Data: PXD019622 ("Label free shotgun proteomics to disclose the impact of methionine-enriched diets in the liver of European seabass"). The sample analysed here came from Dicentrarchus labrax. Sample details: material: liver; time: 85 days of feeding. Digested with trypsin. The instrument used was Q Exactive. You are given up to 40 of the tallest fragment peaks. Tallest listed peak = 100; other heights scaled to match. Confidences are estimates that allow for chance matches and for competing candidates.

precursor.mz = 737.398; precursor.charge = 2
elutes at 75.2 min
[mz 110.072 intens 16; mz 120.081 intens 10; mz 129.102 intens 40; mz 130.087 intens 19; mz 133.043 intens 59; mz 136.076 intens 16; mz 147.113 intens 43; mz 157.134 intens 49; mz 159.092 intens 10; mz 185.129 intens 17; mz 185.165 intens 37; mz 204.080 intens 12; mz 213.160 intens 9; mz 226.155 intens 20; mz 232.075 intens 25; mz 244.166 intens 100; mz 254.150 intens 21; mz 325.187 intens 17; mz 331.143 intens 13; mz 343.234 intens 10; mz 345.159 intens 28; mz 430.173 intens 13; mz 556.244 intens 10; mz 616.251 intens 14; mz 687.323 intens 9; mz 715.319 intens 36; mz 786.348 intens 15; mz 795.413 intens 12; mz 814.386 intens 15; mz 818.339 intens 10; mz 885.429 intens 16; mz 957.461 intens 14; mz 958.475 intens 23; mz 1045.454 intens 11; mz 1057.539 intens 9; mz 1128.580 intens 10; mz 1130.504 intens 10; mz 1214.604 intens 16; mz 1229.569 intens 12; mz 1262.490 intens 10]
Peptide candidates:
#1 GVRDEALSELSGIK [low]
Peak assignments:
147.113	y1
129.102	a2
130.087	y1-NH3
1214.604	b12
957.461	b9
Looks chimeric with: ALC[+57.0215]AVYEHWVPK, charge 2, m/z 736.87; its peaks: b2 185.129, y2 244.166, y3 343.234, b3 345.159, y6 795.413, y7 958.475, y9 1128.580, b9 1130.504